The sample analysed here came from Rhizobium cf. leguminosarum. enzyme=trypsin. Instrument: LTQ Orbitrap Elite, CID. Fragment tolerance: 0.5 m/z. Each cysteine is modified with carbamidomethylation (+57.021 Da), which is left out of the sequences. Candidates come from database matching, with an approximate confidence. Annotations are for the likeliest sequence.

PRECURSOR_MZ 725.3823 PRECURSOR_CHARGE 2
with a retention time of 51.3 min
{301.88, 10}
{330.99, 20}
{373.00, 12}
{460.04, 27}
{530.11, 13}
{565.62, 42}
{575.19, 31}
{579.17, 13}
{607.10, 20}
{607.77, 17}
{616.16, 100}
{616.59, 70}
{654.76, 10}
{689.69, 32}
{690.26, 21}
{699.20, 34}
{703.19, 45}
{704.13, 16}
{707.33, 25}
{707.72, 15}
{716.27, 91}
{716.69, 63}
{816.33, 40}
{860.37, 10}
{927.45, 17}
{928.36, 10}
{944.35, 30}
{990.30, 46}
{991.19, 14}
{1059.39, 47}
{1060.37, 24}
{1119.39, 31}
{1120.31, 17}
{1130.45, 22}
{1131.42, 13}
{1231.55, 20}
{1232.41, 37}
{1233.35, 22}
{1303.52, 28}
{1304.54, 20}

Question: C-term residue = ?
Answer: Lysine, symbol K.

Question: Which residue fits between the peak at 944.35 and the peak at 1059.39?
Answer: The spacing comes out at 115.04. That corresponds to aspartate (D), residue mass 115.03.

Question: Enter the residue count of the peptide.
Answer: Length: 13 residues.

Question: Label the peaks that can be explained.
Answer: {"y3 +LAK": 330.99, "y4 +E": 460.04, "y5 +D": 575.19, "y6 +K": 703.19, "y7 +L": 816.33, "y8 +Q": 944.35, "y9 +D": 1059.39, "y9 2+": 530.11, "y10 +A": 1130.45, "y10 2+": 565.62, "y11 +T": 1231.55, "y12 2+ +F": 689.69, "b9": 990.30, "b10 +E": 1119.39, "b11 +L": 1232.41, "b12 +A": 1303.52, "b3-H2O": 301.88, "b4-H2O": 373.00, "y11 2+ or b6-H2O": 616.16, "prec-H2O 2+": 716.27, "y6 iso1": 704.13, "b9 iso1": 991.19, "y9 iso1": 1060.37, "b10 iso1": 1120.31, "y10 iso1": 1131.42, "b11 iso1": 1233.35, "b12 iso1": 1304.54}

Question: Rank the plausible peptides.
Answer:
- AFTADQLKDELAK	almost certain

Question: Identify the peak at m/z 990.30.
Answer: m/z 990.30 represents b9, namely the first 9 residues (AFTADQLKD), charge 1+.

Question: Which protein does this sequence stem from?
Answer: Large ribosomal subunit protein uL29 (rpmC, A0A1Q8HK95, Rhizobium leguminosarum), residues 8 to 20.